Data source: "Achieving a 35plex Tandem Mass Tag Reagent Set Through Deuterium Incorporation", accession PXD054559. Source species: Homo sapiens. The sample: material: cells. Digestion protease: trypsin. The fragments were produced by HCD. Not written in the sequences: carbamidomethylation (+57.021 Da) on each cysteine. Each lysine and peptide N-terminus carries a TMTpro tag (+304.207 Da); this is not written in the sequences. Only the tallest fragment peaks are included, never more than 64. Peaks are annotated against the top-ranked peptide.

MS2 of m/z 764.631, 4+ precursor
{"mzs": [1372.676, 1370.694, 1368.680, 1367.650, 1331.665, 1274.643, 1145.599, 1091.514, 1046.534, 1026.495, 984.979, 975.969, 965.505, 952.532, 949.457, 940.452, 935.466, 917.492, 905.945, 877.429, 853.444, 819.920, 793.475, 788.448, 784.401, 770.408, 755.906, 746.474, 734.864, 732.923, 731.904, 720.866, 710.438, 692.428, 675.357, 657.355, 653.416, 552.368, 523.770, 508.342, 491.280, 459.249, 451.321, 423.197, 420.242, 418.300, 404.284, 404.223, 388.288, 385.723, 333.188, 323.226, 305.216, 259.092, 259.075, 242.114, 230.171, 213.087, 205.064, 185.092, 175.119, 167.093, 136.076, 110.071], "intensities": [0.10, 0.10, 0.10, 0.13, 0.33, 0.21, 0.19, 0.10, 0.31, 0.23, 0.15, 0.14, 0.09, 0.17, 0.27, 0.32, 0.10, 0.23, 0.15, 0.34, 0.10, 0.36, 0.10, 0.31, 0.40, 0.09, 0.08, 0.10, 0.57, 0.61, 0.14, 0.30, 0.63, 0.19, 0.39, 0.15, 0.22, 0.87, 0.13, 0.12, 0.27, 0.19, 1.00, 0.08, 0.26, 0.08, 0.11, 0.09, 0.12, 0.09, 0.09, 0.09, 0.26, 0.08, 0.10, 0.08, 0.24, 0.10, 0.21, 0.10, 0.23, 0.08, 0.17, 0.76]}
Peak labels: y1 at 451.321 | y2 at 552.368 | y3 at 653.416 | y4 at 710.438 | b1 at 420.242 | b2 at 491.280 | b5 at 788.448 | b6 at 917.492 | b7 at 1046.534 | b8 at 1145.599 | b9 at 1274.643 | b10 at 1331.665 | b11++ at 734.864 | b12++ at 784.401 | b13++ at 819.920 | b14++ at 877.429 | b15++ at 905.945 | b16++ at 949.457 | b17++ at 984.979 | y4-H2O at 692.428 | y5-CH4SO at 793.475 | b4-H2O at 657.355 | b16-H2O++ at 940.452 | b17-H2O++ at 975.969 | b18-H2O++ at 1026.495 | int(PS) at 185.092 | int(M(+15.99)G) at 205.064 | int(EE) at 259.092 | int(VEGH) at 423.197 | imm(H) at 110.071 | whole tag at 305.216
Match: DAPSLEEVEGHVADGSATEM(+15.99)GTTK (99%)
Mods: oxidation on M20
Chemical formula: C115[13C]14H209N29[15N]4O49S
Monoisotopic mass: 3054.4949 Da
Backbone bonds with an ion: 19 of 23
Order not shown by the fragments: P3-L5, T18-M20